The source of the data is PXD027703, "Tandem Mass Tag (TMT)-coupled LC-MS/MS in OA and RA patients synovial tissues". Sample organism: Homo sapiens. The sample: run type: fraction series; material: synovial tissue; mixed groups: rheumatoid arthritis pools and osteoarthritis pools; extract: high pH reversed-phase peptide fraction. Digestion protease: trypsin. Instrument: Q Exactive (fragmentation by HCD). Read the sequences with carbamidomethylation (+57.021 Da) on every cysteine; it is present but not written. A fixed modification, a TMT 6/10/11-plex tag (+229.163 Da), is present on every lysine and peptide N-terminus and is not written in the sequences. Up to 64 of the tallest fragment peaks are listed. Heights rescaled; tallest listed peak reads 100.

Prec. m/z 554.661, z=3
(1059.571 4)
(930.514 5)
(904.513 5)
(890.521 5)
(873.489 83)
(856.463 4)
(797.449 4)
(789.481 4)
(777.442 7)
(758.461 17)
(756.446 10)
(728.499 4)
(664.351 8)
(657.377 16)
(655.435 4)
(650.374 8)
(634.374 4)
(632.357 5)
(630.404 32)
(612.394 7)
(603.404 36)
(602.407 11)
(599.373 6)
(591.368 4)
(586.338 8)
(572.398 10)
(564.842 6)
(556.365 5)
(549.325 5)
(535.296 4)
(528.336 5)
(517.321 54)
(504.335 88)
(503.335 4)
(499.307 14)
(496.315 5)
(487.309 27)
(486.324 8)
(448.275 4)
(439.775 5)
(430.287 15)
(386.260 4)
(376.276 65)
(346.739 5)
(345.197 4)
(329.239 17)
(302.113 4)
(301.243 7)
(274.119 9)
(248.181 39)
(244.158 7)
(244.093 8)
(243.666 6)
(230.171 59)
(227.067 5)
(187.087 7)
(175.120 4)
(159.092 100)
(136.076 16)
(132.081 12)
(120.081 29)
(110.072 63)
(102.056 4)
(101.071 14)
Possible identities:
- VTSIQDWVQK (99%)
Modifications: only the fixed ones
Monoisotopic mass: 1660.9554 Da
Bonds covered: 9 of 9
Protein: Haptoglobin (HP, P00738)
Species: Homo sapiens
Peak labels: 101.071 is immonium Q; 159.092 is immonium W; 230.171 is intact tag; 244.093 is int(QD); 244.158 is y2-NH3 2+; 274.119 is int(DW-CO); 301.243 is a1; 302.113 is int(DW); 329.239 is b1; 376.276 is y1; 430.287 is b2; 486.324 is y2-H2O; 487.309 is y2-NH3; 499.307 is b3-H2O; 504.335 is y2; 517.321 is b3; 602.407 is a4; 603.404 is y3; 612.394 is b4-H2O; 630.404 is b4; 758.461 is b5; 789.481 is y4; 856.463 is b6-NH3; 873.489 is b6; 904.513 is y5; 1059.571 is b7